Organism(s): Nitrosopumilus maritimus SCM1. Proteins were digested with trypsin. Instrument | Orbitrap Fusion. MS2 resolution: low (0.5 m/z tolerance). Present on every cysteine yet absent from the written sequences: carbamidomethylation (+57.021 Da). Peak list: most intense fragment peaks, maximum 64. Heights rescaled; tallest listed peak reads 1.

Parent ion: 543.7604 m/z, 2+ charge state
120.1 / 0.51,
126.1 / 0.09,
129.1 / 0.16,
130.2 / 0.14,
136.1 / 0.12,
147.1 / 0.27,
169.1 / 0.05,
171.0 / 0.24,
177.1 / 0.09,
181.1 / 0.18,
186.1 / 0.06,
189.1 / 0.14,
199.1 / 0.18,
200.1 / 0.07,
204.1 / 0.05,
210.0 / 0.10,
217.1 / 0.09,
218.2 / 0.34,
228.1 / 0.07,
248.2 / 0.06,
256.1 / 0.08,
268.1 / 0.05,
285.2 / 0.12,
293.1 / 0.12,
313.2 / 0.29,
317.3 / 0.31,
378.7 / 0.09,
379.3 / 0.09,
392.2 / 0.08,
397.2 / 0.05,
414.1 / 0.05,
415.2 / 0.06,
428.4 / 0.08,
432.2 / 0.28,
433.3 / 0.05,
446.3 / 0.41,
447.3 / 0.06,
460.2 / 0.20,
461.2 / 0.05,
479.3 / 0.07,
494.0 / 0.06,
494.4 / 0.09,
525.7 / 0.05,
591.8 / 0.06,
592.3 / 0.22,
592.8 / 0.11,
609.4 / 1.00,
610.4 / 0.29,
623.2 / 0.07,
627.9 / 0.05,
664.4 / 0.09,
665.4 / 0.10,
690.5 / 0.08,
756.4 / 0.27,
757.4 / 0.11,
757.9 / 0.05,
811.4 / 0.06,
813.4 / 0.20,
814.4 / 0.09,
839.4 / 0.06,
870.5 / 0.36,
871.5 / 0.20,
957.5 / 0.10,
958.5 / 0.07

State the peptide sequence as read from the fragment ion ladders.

Neutral precursor mass: 1085.506 Da, from m/z 543.7604 at charge 2+.

With water plus a proton (19.018) as the starting point, the y ladder from the C-terminus reads:
y1 147.1: +128.1 = K/Q
y2 218.2: +71.1 = A
y3 317.3: +99.1 = V
y4 446.3: +129.0 = E
y5 609.4: +163.1 = Y
y6 756.4: +147.0 = F
y7 813.4: +57.0 = G
y8 870.5: +57.1 = G
y9 957.5: +87.0 = S
From the end of the y ladder to the whole peptide (MH+): 129.0 = E

Match = ESGGFYEVAK, mass (calc.) = 1085.503 Da. Telling K from Q takes more than these masses.

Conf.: high
Ions assigned:
* 147.1 = y1+
* 218.2 = y2+
* 317.3 = y3+
* 446.3 = y4+
* 609.4 = y5+
* 756.4 = y6+
* 378.7 = y6++
* 813.4 = y7+
* 870.5 = y8+
* 957.5 = y9+
* 479.3 = y9++
* 217.1 = b2+
* 129.1 = y1-H2O+
* 428.4 = y4-H2O+
* 592.3 = y5-NH3+
* 199.1 = b2-H2O+
* 256.1 = b3-H2O+
* 313.2 = b4-H2O+
* 460.2 = b5-H2O+
* 623.2 = b6-H2O+
* 189.1 = a2+
* 120.1 = imm(F)
* 136.1 = imm(Y)
* 447.3 = y4+ M+1
* 610.4 = y5+ M+1
* 757.4 = y6+ M+1
* 814.4 = y7+ M+1
* 871.5 = y8+ M+1
* 958.5 = y9+ M+1